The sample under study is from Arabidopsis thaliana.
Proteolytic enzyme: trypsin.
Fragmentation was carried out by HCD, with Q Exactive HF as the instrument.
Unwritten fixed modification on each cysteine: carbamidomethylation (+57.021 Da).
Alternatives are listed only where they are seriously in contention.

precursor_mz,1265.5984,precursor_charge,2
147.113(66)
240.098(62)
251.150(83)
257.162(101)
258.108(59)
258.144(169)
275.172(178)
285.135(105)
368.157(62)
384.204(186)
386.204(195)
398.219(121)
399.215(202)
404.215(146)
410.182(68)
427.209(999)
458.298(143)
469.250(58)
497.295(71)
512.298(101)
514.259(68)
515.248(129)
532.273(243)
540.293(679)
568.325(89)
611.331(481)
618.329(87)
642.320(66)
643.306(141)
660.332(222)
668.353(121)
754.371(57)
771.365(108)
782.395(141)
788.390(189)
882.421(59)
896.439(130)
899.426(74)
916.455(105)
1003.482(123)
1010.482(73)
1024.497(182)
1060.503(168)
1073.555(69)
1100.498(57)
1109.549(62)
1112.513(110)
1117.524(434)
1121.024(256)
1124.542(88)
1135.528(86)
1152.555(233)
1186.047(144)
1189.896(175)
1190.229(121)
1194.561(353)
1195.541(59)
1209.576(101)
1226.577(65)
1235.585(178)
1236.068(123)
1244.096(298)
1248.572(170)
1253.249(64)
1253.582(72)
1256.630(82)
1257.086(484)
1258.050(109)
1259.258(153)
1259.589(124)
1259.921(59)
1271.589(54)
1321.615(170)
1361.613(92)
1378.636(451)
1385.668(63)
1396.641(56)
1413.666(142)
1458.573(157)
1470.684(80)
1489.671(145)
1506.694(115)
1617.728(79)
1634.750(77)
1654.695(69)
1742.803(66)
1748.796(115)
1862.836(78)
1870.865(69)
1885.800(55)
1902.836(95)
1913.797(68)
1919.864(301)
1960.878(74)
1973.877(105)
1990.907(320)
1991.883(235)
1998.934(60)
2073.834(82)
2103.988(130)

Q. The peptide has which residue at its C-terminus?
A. Lysine, K.

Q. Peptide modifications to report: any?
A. Yes, list carbamylation on the N-terminus.

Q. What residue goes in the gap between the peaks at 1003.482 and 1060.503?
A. Between the peaks lies a gap of 57.021, matching glycine (G), for which the residue mass is 57.021.

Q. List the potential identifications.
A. [Carbamyl]-VFHLAGNNQQGGFGGSQQQQEQK (prob. 0.90)

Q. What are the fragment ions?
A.
427.21,b3
540.29,b4
1257.09,precursor-17^2+
611.33,b5
1378.64,y13
1117.52,y10
1194.56,y22^2+
1990.91,y19
1919.86,y18
1121.02,y21^2+
532.27,y4
1152.56,b10
660.33,y5
399.22,a3
386.20,y3-18
788.39,y6
1024.50,b9
275.17,y2
1321.62,y12
258.14,y2-17
1060.50,y9
404.22,y3
1489.67,y14-17
1186.05,y22-17^2+
1413.67,b13
643.31,y5-17
782.40,b7
896.44,b8
2103.99,y20
515.25,y4-17
1003.48,y8
398.22,internal-FHL
668.35,b6
1506.69,y14
1748.80,y16
1112.51,y21-17^2+
771.37,y6-17
285.14,internal-FH
916.46,y7
1973.88,y19-17
257.16,y2-18
1209.58,b11
512.30,a4
1902.84,y18-17
1361.61,y13-17
1135.53,b10-17
251.15,internal-HL
1470.68,b14
1617.73,y15-17
1862.84,y17
1634.75,y15
899.43,y7-17
1870.87,b18
514.26,y4-18
642.32,y5-18
1742.80,b17
147.11,y1
1385.67,a13
240.10,internal-QE-18
1998.93,b19
258.11,internal-QE
1100.50,y10-17
1396.64,b13-17

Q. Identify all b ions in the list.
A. b3, b4, b5, b6, b7, b8, b9, b10, b11, b13, b14, b17, b18 and b19.

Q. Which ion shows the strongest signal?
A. The peak at m/z 427.209 is assigned to b3, which represents the first 3 residues (VFH), charge 1+.

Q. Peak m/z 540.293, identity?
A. The peak at m/z 540.293 is assigned to b4, which represents the first 4 residues (VFHL), charge 1+.